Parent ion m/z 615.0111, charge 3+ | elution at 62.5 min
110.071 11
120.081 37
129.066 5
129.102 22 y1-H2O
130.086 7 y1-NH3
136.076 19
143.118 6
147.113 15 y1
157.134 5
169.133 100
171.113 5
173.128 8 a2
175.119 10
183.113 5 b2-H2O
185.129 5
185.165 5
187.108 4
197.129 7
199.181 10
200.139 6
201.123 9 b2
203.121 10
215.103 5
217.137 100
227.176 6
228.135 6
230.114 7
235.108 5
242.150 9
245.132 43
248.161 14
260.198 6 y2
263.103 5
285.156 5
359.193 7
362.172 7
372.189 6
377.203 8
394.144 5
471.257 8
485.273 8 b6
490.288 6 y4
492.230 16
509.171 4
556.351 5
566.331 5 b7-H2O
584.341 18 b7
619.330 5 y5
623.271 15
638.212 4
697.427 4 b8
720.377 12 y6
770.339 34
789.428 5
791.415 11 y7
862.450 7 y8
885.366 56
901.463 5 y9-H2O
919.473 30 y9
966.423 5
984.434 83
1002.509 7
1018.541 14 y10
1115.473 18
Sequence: LSGGVAVIQVGAATETELK, probability 99%
Modifications: none | Formula: C80H139N21O28 | Explained intensity: 21% | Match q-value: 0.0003 | Precursor neutral mass: 1842.011 Da | Stretches of unproven order: L1-S2, G3-A6, T16-E17
Probable co-eluting peptide: LMVDFMDETK/2 at m/z 614.78, with 245.132: b2, 248.161: y2, 377.203: y3, 492.230: y4, 623.271: y5, 770.339: y6, 885.366: y7, 984.434: y8, 1115.473: y9

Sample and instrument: For digestion, trypsin was used. Instrument: Orbitrap Exploris 480, HCD.